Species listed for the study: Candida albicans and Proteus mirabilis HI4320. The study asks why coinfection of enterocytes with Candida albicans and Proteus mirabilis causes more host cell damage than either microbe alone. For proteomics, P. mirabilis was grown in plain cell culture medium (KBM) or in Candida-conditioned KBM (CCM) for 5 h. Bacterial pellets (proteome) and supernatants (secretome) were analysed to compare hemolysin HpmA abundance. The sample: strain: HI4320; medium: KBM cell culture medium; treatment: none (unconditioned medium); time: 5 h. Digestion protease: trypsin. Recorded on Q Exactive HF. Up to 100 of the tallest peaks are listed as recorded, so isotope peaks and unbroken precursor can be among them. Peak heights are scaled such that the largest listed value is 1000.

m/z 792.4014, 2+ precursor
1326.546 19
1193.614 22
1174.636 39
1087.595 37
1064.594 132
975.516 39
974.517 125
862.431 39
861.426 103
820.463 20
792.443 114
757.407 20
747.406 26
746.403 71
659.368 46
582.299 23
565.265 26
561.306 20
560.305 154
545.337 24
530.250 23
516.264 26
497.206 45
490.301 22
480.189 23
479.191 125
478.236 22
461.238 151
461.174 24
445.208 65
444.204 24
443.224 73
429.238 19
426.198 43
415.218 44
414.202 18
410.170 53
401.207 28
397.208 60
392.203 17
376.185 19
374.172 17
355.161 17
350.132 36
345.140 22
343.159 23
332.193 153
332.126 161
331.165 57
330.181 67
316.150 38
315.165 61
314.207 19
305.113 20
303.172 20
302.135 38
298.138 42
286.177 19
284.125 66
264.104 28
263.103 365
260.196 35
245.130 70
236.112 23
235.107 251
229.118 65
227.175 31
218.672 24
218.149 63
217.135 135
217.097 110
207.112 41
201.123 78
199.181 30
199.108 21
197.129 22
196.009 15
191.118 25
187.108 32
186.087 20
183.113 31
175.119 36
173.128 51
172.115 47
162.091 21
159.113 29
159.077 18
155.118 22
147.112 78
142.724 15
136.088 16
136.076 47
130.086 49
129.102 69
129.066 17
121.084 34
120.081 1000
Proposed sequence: FDFSILDSVVENAK
How sure: 99%
Modifications: none | Molecular formula: C72H110N16O24 | Share of listed intensity explained: 69% | Bond coverage: 12 of 13 | Protein: tRNA sulfurtransferase (thiI, B4EU34) | Protein's organism: Proteus mirabilis | Stretches of unproven order: F1-D2
Explained peaks: 147.112 y1 +K, 218.149 y2 +A, 332.193 y3 +N, 461.238 y4 +E, 560.305 y5 +V, 659.368 y6 +V, 746.403 y7 +S, 861.426 y8 +D, 974.517 y9 +L, 1087.595 y10 +I, 1174.636 y11 +S, 263.103 b2 +FD, 410.170 b3 +F, 497.206 b4 +S, 129.102 y1-H2O, 130.086 y1-NH3, 201.123 y2-NH3, 315.165 y3-NH3, 443.224 y4-H2O, 444.204 y4-NH3, 479.191 b4-H2O, 235.107 a2, 159.113 int SV-CO, 186.087 int NA, 187.108 int SV, 199.181 int IL-CO, 227.175 int IL, 229.118 int LD, 284.125 int DSV-H2O, 286.177 int SVV, 298.138 int LDS-H2O, 302.135 int DSV, 314.207 int SIL, 316.150 int LDS, 332.126 int DFS-H2O, 343.159 int VEN, 350.132 int DFS, 415.218 int LDSV, 120.081 immonium F, 121.084 immonium F M+1, 236.112 a2 M+1, 264.104 b2 M+1, 561.306 y5 M+1, 747.406 y7 M+1, 862.431 y8 M+1, 975.516 y9 M+1